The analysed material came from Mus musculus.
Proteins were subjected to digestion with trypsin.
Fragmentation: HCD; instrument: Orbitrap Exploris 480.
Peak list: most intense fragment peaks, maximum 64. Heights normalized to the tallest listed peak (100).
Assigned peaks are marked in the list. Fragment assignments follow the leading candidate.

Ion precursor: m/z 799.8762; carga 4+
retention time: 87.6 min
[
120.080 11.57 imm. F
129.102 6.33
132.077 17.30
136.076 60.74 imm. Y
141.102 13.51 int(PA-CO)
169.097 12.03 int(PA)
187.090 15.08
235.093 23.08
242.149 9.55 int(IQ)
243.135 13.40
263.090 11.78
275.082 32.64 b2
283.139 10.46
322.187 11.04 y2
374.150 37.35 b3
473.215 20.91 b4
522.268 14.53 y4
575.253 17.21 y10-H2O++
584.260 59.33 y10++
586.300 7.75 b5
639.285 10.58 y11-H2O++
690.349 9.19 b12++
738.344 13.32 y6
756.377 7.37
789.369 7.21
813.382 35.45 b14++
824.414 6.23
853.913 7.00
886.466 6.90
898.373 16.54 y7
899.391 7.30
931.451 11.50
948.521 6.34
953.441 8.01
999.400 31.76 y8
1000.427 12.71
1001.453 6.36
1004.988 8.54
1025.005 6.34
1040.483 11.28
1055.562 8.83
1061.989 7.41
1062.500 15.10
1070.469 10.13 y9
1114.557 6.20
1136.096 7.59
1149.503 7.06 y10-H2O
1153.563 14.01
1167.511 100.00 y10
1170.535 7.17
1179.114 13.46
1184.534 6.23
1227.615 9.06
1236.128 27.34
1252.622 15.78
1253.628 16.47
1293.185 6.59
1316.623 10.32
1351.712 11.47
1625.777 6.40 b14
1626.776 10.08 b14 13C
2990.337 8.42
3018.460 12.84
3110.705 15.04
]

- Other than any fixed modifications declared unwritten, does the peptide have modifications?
  Yes, it is modified: carbamidomethylation on C2 and carbamidomethylation on C21.

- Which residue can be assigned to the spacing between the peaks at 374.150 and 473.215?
  gap=99.065; residue=valine (V); residue mass=99.068

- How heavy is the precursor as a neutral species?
  Multiplying (m/z − 1.00728) by 4 gives a neutral mass of 3195.476 Da.

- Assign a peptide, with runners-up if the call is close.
  1. NC[Carbamidomethyl]VVLSDIHIDIMDYIQPATC[Carbamidomethyl]TDAEFR [confident]

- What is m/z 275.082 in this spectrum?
  The peak at m/z 275.082 is b2: the first 2 residues (NC), charge 1+.